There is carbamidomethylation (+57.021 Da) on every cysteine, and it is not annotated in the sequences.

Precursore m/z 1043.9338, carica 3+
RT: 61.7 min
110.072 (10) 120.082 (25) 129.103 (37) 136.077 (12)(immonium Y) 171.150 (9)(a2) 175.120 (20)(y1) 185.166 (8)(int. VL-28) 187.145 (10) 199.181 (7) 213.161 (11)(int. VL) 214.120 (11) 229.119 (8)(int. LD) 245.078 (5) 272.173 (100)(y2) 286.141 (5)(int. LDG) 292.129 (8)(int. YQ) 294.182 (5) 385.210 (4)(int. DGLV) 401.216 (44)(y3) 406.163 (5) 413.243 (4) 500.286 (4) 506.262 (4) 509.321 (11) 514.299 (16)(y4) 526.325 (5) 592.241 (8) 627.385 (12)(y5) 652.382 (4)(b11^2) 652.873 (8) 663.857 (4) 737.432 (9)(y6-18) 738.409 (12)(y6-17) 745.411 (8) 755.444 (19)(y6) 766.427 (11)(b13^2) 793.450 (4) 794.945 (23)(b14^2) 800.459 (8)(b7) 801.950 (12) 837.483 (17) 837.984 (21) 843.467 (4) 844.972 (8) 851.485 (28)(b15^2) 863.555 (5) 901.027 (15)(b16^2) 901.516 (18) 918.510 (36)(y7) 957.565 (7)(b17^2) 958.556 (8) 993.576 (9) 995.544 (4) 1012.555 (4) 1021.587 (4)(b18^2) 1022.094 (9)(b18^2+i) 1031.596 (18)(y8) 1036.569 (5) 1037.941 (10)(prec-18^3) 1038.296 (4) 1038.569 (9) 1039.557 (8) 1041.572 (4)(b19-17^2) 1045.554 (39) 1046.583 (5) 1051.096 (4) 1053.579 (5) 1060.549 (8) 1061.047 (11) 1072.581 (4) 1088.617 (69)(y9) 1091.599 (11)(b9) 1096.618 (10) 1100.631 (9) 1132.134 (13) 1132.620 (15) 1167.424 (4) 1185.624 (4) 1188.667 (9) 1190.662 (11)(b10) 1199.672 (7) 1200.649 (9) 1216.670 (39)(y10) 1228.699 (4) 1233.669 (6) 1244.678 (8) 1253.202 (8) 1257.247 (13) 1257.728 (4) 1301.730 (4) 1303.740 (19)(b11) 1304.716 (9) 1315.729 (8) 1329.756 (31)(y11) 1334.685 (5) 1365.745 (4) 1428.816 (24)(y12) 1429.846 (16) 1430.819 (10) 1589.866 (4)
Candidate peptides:
#1 VVKDTTRYQVLLDGLVLQGLYQLLEPR - 99%
Molecular formula: C143H237N37O41; Precursor error: +6.3 ppm; Intensity explained: 54%; Bond coverage: 18 of 26; Stretches of unproven order: V1-R7, Y8-Q9, L12-D13

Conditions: Organism of origin: Homo sapiens. The sample was digested using trypsin. Tandem mass spectra were obtained by HCD.